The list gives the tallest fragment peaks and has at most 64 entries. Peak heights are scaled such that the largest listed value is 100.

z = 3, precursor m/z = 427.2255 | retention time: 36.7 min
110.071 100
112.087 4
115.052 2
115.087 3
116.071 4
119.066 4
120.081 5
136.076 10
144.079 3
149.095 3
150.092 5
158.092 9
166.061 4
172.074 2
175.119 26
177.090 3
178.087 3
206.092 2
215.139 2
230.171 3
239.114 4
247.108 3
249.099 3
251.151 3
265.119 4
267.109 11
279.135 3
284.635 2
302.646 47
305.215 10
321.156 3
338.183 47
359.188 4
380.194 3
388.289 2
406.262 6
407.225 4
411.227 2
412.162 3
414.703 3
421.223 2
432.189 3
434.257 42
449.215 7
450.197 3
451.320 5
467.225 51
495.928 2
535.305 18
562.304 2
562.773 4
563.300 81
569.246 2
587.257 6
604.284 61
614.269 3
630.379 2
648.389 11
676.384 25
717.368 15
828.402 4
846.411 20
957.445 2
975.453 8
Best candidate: (+304.21)-EEIHEYR (secure, 99%)
Modified residues: a TMTpro tag on the N-terminus; Theoretical neutral mass: 1278.6529 Da; Share of listed intensity explained: 86%; Backbone bonds with an ion: 6 of 6; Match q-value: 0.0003; Protein match: Alpha-internexin (Ina, P46660); Residues: 310-316; Taxon: Mus musculus; Observed mass: 1278.655 Da
Ions assigned:
110.071 100 imm. H
112.087 4 imm. R-NH3
115.052 2 none
115.087 3 none
116.071 4 none
119.066 4 none
120.081 5 none
136.076 10 imm. Y
144.079 3 none
149.095 3 none
150.092 5 none
158.092 9 y1-NH3
166.061 4 none
172.074 2 none
175.119 26 y1
177.090 3 none
178.087 3 none
206.092 2 none
215.139 2 none
230.171 3 none
239.114 4 int(HE-CO)
247.108 3 none
249.099 3 int(HE-H2O)
251.151 3 int(IH)
265.119 4 none
267.109 11 int(HE)
279.135 3 none
284.635 2 none
302.646 47 y4(2+)
305.215 10 whole tag
321.156 3 y2-NH3
338.183 47 y2
359.188 4 y5(2+)
380.194 3 int(EIH)
388.289 2 none
406.262 6 a1
407.225 4 b4(2+)
411.227 2 none
412.162 3 none
414.703 3 y6-H2O(2+)
421.223 2 p-H2O(3+)
432.189 3 none
434.257 42 b1
449.215 7 y3-H2O
450.197 3 y3-NH3
451.320 5 none
467.225 51 y3
495.928 2 none
535.305 18 a2
562.304 2 none
562.773 4 none
563.300 81 b2
569.246 2 none
587.257 6 y4-NH3
604.284 61 y4
614.269 3 none
630.379 2 none
648.389 11 a3
676.384 25 b3
717.368 15 y5
828.402 4 y6-H2O
846.411 20 y6
957.445 2 none
975.453 8 none

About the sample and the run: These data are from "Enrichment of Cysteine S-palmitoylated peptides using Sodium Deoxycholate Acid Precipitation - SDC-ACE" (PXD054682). Organisms in this study: Acyrthosiphon pisum and Mus musculus. Conditions of this sample: material: tissue membrane protein fraction (pooled TMT mix of six tissues); tmt channels: kidney, heart, brain, liver, brown adipose tissue, white adipose tissue (2 replicates each), tissue mixture; extract: SDC-ACE enriched de-palmitoylated peptides; method: TMTpro labelling, high pH RP fractionation, Orbitrap Exploris 480, HCD; fraction: high pH fraction 05. Cleaved with trypsin. Fragmented by HCD.